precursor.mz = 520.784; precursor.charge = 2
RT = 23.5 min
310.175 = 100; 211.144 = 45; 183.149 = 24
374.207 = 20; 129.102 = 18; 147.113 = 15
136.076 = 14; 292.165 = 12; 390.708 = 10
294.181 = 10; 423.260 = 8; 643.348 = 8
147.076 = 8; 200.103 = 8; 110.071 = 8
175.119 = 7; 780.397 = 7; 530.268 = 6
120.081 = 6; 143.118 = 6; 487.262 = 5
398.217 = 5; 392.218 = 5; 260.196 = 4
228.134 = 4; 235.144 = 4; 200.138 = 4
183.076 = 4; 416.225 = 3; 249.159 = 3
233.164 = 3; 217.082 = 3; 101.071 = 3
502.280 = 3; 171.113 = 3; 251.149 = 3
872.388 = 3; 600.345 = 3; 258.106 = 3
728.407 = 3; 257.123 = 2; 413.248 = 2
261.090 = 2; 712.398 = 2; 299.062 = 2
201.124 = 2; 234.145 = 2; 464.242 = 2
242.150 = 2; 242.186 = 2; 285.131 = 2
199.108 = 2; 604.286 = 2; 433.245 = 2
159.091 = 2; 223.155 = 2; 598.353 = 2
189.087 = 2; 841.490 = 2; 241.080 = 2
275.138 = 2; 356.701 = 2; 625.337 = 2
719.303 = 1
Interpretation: IFHLNPSGR - good, 90%
PTMs: none
Elemental formula: C47H73N15O12
Theoretical neutral mass: 1039.5563 Da
Matched intensity: 16%
Bond coverage: 6 of 8
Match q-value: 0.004
Measured neutral mass: 1039.553 Da
Order taken from the database: P6-G8
Annotation: y7++ = 390.708; y6+ = 643.348; y4-NH3++ = 200.103; immonium H = 110.071; y1+ = 175.119; y5+ = 530.268; immonium F = 120.081; b3+ = 398.217; y4+ = 416.225; a2+ = 233.164; y5-NH3++ = 257.123; y8++ = 464.242; b5+ = 625.337

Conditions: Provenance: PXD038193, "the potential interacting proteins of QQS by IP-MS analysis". The biological source of the sample is Arabidopsis thaliana. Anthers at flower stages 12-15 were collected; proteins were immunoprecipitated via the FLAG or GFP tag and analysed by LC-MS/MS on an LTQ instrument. For digestion, trypsin was used. Mass spectrometer LTQ, fragmentation HCD.